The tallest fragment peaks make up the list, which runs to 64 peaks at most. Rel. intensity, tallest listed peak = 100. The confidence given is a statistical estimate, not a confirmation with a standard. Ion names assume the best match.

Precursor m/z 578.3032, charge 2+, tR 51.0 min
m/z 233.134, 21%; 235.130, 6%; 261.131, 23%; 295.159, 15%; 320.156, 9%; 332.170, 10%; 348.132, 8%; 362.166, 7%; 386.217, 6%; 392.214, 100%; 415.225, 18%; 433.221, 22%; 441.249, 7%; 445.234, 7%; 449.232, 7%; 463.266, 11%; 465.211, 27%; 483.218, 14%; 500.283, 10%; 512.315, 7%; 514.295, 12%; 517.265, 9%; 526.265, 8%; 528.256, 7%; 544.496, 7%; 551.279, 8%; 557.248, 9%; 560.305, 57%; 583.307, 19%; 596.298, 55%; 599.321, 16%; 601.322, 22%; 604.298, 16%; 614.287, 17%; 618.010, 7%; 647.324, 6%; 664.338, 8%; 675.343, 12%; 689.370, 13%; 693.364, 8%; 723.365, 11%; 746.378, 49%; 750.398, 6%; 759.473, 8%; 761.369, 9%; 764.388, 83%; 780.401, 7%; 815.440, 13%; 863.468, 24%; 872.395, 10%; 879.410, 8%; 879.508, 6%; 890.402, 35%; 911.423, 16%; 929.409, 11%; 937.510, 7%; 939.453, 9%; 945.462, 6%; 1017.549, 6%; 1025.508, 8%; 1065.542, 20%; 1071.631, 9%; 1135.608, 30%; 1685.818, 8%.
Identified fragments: 295.159 -> y2, 320.156 -> int(FAT), 362.166 -> int(TYP), 392.214 -> y3, 415.225 -> b4-H2O, 445.234 -> y4-H2O, 463.266 -> y4, 483.218 -> int(FATY), 560.305 -> y5, 596.298 -> b5, 675.343 -> b6-H2O, 693.364 -> b6, 723.365 -> y6, 746.378 -> b7-H2O, 764.388 -> b7
Top hit: IFATYPAPYL (secure)
Modifications: none
Formula: C59H82N10O14
Calculated monoisotopic mass: 1154.6012 Da
Bonds covered: 5 of 9
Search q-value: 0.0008
Observed mass: 1154.592 Da

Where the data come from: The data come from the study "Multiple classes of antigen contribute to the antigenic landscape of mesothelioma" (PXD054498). The sample analysed here came from Homo sapiens. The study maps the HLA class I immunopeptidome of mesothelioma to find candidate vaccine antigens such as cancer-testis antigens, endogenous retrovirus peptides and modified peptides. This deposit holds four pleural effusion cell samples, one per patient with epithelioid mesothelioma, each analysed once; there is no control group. Recorded for this sample: material: pleural effusion cells; clinical group: epithelioid malignant pleural mesothelioma; extract: HLA class I peptides (W6/32 immunoprecipitation). No digest: the peptides were measured without adding a protease. Note that the instrument was Bruker Daltonics timsTOF series.